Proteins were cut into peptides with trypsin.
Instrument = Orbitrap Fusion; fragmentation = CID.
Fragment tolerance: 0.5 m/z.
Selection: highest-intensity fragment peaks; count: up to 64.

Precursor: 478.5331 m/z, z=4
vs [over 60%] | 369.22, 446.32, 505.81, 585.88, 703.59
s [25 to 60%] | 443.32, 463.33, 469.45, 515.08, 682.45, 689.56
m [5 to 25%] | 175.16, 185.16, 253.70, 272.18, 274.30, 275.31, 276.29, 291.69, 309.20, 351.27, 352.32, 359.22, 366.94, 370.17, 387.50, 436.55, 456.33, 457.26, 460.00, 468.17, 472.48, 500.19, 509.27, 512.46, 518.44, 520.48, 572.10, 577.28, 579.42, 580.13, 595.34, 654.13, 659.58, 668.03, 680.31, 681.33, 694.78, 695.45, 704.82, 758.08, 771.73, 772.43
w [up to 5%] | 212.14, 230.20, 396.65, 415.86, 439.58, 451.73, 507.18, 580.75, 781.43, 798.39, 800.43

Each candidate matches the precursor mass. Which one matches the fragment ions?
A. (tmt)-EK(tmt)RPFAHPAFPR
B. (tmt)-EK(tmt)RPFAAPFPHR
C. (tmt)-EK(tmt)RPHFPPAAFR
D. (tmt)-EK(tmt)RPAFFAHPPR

Candidate D: (tmt)-EK(tmt)RPAFFAHPPR. In terms of matched b and y ions, the counts are 9 for A, 9 for B, 9 for C and 19 for D.

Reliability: very strong, 99%
Assigned peaks: 175.16 -> y1, 272.18 -> y2, 351.27 -> y3-H2O, 359.22 -> b1, 369.22 -> y3, 370.17 -> y3 isotope, 436.55 -> y7 2+, 469.45 -> b8 3+, 515.08 -> b9 3+, 518.44 -> y11 3+, 520.48 -> y9 2+, 577.28 -> y5, 668.03 -> b7 2+, 703.59 -> b8 2+, 772.43 -> b9 2+